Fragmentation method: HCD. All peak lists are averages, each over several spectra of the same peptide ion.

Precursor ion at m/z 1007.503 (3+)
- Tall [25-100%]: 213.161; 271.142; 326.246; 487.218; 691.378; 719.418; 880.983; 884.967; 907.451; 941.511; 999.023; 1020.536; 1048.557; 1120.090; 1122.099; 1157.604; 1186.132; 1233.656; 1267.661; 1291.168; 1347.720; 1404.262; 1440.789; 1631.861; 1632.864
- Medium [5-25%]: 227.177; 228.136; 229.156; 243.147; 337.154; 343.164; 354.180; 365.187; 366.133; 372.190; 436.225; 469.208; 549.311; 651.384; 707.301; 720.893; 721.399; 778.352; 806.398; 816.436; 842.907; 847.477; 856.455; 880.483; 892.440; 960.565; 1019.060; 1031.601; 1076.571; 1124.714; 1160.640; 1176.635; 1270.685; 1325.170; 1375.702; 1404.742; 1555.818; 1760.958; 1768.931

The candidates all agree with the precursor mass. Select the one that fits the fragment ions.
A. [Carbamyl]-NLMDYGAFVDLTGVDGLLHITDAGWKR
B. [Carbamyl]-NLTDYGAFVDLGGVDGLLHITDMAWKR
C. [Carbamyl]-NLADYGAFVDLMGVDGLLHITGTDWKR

Select B ([Carbamyl]-NLTDYGAFVDLGGVDGLLHITDMAWKR).

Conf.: almost certain
Peak annotations: 1157.604 [y9]; 271.142 [b2]; 1186.132 [y22++]; 1122.099 [y20++]; 999.023 [y18++]; 1048.557 [y19++]; 941.511 [y17++]; 691.378 [y5]; 1440.789 [y12]; 884.967 [y16++]; 1267.661 [y23++]; 487.218 [b4]; 907.451 [y7]; 1020.536 [y8]; 1270.685 [y10]; 1325.170 [y24++]; 469.208 [b4-H2O]; 707.301 [b6]; 372.190 [b3]; 1555.818 [y13]; 1375.702 [y25++]; 721.399 [y12++ isotope]; 1768.931 [y16]; 720.893 [y12++]; 354.180 [b3-H2O]; 806.398 [y6]; 228.136 [internal LGG]; 343.164 [internal DLGG]; 243.147 [a2]; 227.177 [internal LL]; 778.352 [b7]; 856.455 [y15++]